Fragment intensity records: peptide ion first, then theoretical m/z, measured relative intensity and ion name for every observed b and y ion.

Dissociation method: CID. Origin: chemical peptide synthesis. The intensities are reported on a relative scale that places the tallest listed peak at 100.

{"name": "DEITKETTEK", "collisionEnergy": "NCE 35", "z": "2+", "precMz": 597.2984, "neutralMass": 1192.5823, "data": [[245.077,43,"b2"],[276.155,5,"y2"],[358.161,11,"b3"],[358.677,3,"b6(2+)"],[368.198,3,"y6(2+)"],[377.203,7,"y3"],[409.201,2,"b7(2+)"],[418.722,10,"y7(2+)"],[459.209,14,"b4"],[459.724,5,"b8(2+)"],[475.264,98,"y8(2+)"],[478.251,23,"y4"],[539.785,73,"y9(2+)"],[587.304,7,"b5"],[607.293,28,"y5"],[716.346,13,"b6"],[735.388,38,"y6"],[817.394,4,"b7"],[836.436,100,"y7"],[918.441,2,"b8"],[949.520,28,"y8"],[1047.484,10,"b9"]]}

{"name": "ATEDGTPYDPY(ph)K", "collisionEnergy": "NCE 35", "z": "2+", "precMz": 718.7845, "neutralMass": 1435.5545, "data": [[302.135,2,"b3"],[417.162,5,"b4"],[431.673,2,"y6(2+)"],[474.183,2,"b5"],[487.195,45,"y3"],[575.231,23,"b6"],[602.222,13,"y4"],[632.742,13,"y10(2+)"],[672.284,2,"b7"],[683.266,8,"y11(2+)"],[765.286,2,"y5"],[835.347,5,"b8"],[862.338,100,"y6"],[950.374,25,"b9"],[963.386,9,"y7"],[1020.407,15,"y8"],[1135.434,15,"y9"],[1264.477,3,"y10"],[1290.456,1,"b11"]]}

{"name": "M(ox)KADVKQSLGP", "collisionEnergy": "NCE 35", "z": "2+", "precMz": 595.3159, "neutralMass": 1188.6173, "data": [[173.092,1,"y2"],[276.138,39,"b2"],[347.175,29,"b3"],[373.208,12,"y4"],[409.215,1,"b7(2+)"],[452.731,3,"b8(2+)"],[457.751,3,"y9(2+)"],[462.202,44,"b4"],[501.267,19,"y5"],[509.273,3,"b9(2+)"],[521.798,11,"y10(2+)"],[537.784,4,"b10(2+)"],[561.270,51,"b5"],[629.362,67,"y6"],[689.365,17,"b6"],[728.430,62,"y7"],[817.424,14,"b7"],[843.457,72,"y8"],[914.494,100,"y9"],[1042.589,3,"y10"]]}

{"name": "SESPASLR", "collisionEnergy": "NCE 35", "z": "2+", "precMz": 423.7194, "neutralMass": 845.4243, "data": [[175.119,1,"y1"],[217.082,51,"b2"],[272.166,7,"y5(2+)"],[288.203,1,"y2"],[304.114,28,"b3"],[315.682,28,"y6(2+)"],[375.235,3,"y3"],[446.272,3,"y4"],[472.204,1,"b5"],[543.325,48,"y5"],[630.357,100,"y6"]]}

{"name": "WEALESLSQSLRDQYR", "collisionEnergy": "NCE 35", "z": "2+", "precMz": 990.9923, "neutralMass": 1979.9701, "data": [[316.129,5,"b2"],[338.182,4,"y2"],[387.166,10,"b3"],[466.241,74,"y3"],[500.250,3,"b4"],[576.791,2,"y9(2+)"],[581.268,17,"y4"],[629.293,2,"b5"],[633.333,4,"y10(2+)"],[676.849,74,"y11(2+)"],[716.325,2,"b6"],[737.369,1,"y5"],[741.371,4,"y12(2+)"],[758.376,1,"b13(2+)"],[797.913,9,"y13(2+)"],[822.405,2,"b14(2+)"],[829.409,3,"b7"],[833.431,83,"y14(2+)"],[850.453,2,"y6"],[897.953,4,"y15(2+)"],[903.936,4,"b15(2+)"],[916.441,5,"b8"],[937.485,5,"y7"],[1065.544,2,"y8"],[1152.576,3,"y9"],[1265.660,2,"y10"],[1352.692,3,"y11"],[1400.717,14,"b12"],[1481.734,2,"y12"],[1515.744,100,"b13"],[1643.802,4,"b14"],[1806.866,12,"b15"]]}

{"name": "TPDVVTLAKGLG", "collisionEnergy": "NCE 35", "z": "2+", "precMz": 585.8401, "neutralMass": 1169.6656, "data": [[189.123,2,"y2"],[199.108,7,"b2"],[246.145,5,"y3"],[314.135,20,"b3"],[330.208,2,"y7(2+)"],[374.240,21,"y4"],[379.742,2,"y8(2+)"],[413.203,44,"b4"],[429.276,4,"y9(2+)"],[445.277,31,"y5"],[463.271,11,"b9(2+)"],[486.790,10,"y10(2+)"],[491.782,25,"b10(2+)"],[512.271,58,"b5"],[535.316,29,"y11(2+)"],[548.324,94,"b11(2+)"],[558.361,53,"y6"],[613.319,9,"b6"],[659.409,99,"y7"],[726.403,13,"b7"],[758.477,100,"y8"],[797.440,22,"b8"],[857.545,11,"y9"],[925.535,17,"b9"],[972.572,16,"y10"],[982.557,16,"b10"]]}

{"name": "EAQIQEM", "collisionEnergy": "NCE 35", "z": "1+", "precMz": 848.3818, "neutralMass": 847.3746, "data": [[279.101,1,"y2"],[329.146,16,"b3"],[407.159,25,"y3"],[442.230,21,"b4"],[520.244,16,"y4"],[570.288,42,"b5"],[648.302,14,"y5"],[699.331,100,"b6"]]}

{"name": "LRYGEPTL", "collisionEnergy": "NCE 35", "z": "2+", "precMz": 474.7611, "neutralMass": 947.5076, "data": [[233.150,6,"y2"],[270.192,10,"b2"],[330.202,78,"y3"],[358.690,10,"b6(2+)"],[409.214,95,"b7(2+)"],[418.219,5,"y7(2+)"],[433.256,3,"b3"],[459.245,5,"y4"],[490.277,7,"b4"],[516.266,1,"y5"],[619.320,100,"b5"],[679.330,15,"y6"],[716.373,5,"b6"],[817.420,37,"b7"],[835.431,2,"y7"]]}